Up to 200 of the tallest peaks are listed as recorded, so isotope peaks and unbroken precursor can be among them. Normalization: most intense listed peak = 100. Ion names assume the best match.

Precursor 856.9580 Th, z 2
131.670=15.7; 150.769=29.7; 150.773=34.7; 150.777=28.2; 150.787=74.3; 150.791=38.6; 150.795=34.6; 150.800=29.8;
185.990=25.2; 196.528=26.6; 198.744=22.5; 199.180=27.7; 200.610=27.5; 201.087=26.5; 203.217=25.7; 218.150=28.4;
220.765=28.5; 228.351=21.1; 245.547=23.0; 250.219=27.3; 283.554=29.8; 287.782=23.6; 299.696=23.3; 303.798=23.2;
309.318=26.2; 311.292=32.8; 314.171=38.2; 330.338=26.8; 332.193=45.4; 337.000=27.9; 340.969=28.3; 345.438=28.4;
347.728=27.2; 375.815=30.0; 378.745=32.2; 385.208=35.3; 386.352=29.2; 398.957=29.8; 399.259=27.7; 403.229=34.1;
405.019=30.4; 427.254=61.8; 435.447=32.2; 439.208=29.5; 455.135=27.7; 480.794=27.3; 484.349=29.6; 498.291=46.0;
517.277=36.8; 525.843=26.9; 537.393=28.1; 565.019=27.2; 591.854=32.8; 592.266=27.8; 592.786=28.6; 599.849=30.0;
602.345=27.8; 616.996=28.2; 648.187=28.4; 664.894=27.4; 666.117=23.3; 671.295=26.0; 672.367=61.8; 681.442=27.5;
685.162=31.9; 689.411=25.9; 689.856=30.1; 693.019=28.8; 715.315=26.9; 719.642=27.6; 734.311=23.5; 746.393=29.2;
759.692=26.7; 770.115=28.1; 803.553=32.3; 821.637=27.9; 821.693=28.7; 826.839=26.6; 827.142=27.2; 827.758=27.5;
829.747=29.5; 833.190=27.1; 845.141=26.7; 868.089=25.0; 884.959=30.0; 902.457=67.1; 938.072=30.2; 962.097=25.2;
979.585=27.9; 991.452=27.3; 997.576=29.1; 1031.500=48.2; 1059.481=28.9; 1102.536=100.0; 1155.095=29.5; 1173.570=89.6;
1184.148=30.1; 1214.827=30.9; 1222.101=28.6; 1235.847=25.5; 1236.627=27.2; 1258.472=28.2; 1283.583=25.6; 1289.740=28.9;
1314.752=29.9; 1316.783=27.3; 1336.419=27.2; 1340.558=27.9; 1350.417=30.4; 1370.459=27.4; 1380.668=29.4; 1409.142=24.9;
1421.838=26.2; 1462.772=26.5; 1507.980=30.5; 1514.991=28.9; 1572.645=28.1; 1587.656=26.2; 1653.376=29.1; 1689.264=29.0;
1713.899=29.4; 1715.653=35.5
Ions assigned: y2 +AK at 218.150; y3 +N at 332.193; y4 +A at 403.229; y7 +PTA at 672.367; y9 +TE at 902.457; y10 +E at 1031.500; y11 +A at 1102.536; y12 +A at 1173.570; b4 at 427.254; a2 at 199.180; a4 at 399.259
Best candidate: LLAELAAETEPTAANAK (firm, 99%)
Modified residues: none
Elemental formula: C74H125N19O27
Calculated mass: 1711.8992 Da
Precursor error: +1.3 ppm
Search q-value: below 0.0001

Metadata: Sample species: Chlamydomonas reinhardtii. Experimental condition: material: soluble secretome of mating gametes; extract: SDS-PAGE gel slice, tryptic digest. The protein sample was treated with trypsin for digestion. Tandem mass spectra were obtained on Orbitrap Fusion.